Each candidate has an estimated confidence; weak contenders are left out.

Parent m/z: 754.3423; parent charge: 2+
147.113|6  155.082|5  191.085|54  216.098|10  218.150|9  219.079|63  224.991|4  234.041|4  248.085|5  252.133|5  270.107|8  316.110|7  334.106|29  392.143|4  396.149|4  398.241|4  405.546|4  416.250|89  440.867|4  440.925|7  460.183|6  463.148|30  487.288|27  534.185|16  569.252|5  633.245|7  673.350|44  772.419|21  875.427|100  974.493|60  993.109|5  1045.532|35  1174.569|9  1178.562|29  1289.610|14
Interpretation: M[Oxidation]ADEAVCVGEAPTAK, secure, 99%
Modifications: oxidation on M1
Theoretical neutral mass: 1506.6694 Da
Precursor mass error: +0.4 ppm
Share of listed intensity explained: 86%
Bond coverage: 11 of 14
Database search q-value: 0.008
Protein: Propionyl-CoA carboxylase alpha chain, mitochondrial (pcca-1, Q19842)
Identified fragments: y1 at 147.113; y2 at 218.150; y4 at 416.250; y5 at 487.288; y7 at 673.350; y8 at 772.419; y9 at 875.427; y10 at 974.493; y11 at 1045.532; y12 at 1174.569; y13 at 1289.610; b2 at 219.079; b3 at 334.106; b4 at 463.148; b5 at 534.185; y4-H2O at 398.241; b2-CH4SO at 155.082; b3-CH4SO at 270.107; b6-CH4SO at 569.252; a2 at 191.085

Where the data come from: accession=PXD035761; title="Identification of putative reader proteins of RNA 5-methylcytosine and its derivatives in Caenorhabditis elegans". Sample species: Caenorhabditis elegans. The enzyme used for digestion was trypsin. These spectra were measured on Q Exactive. Fragments with a clear isotope pattern were recalculated as singly charged ions.